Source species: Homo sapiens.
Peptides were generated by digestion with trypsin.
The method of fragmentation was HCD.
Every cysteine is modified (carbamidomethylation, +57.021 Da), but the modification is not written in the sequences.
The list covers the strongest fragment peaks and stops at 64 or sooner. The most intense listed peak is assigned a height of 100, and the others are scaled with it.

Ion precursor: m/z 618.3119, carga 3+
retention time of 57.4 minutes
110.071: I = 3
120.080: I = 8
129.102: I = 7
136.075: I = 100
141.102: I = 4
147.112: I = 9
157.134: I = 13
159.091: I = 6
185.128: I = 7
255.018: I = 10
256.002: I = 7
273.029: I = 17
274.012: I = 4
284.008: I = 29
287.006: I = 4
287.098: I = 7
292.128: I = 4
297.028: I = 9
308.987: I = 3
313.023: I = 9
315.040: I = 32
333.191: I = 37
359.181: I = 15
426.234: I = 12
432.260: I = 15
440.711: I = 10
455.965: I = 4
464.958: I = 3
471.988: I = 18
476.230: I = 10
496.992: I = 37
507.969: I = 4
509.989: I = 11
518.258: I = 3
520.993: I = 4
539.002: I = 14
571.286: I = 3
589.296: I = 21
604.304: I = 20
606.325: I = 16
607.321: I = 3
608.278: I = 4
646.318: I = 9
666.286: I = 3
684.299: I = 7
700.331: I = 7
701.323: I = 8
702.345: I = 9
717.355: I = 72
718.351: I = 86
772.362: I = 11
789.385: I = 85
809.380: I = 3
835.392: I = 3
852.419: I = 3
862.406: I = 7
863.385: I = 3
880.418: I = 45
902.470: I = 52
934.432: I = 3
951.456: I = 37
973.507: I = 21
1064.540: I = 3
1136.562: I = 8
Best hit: APVSAYQYALANGDVWK (very high, 98%)
Modified residues: none | Elemental formula: C86H125N21O25 | Calculated monoisotopic mass: 1851.9155 Da | Precursor mass error: -0.9 ppm | Explained intensity: 70% | Backbone bonds with an ion: 11 of 16 | Taxon: Homo sapiens | Order not fixed by the main ion series: A1-A5, G13-D14
Fragment annotation:
  147.112 y1 +K
  333.191 y2 +W
  432.260 y3 +V
  604.304 y5 +GD
  718.351 y6 +N
  789.385 y7 +A
  902.470 y8 +L
  973.507 y9 +A
  1136.562 y10 +Y
  426.234 b5
  589.296 b6 +Y
  717.355 b7 +Q
  880.418 b8 +Y
  951.456 b9 +A
  1064.540 b10 +L
  129.102 y1-H2O
  701.323 y6-NH3
  772.362 y7-NH3
  571.286 b6-H2O
  700.331 b7-NH3
  862.406 b8-H2O
  863.385 b8-NH3
  934.432 b9-NH3
  141.102 a2
  852.419 a8
  157.134 internal AL-CO
  185.128 internal AL
  287.098 internal NGD
  292.128 internal YQ
  518.258 internal PVSAY
  646.318 internal PVSAYQ
  136.075 Imm-Y
  159.091 Imm-W